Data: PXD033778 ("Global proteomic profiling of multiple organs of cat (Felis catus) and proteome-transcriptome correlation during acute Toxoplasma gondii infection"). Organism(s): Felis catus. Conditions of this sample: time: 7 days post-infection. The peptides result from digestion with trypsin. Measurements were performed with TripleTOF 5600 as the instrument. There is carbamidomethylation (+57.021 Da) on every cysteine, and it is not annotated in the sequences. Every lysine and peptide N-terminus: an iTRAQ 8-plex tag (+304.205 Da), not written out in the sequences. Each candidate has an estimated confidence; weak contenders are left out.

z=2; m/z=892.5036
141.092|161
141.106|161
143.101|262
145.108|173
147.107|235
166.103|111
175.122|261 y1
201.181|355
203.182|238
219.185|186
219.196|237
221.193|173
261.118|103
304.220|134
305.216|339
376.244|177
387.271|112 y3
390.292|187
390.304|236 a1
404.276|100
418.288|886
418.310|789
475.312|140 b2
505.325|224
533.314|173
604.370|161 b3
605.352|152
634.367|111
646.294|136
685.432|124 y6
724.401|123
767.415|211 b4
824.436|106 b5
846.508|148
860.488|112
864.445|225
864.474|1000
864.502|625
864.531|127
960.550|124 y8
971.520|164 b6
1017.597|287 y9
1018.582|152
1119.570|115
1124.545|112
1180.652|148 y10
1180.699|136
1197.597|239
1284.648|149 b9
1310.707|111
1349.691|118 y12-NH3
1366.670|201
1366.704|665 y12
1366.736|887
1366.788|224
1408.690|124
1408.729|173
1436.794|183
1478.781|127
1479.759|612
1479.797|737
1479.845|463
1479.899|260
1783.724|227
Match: LGEYGFQNALLVR (65%); alternatively LGEYGFQNALIVR (30%)
These differ only by I and L, which have the same mass.
Observed mass: 1782.993 Da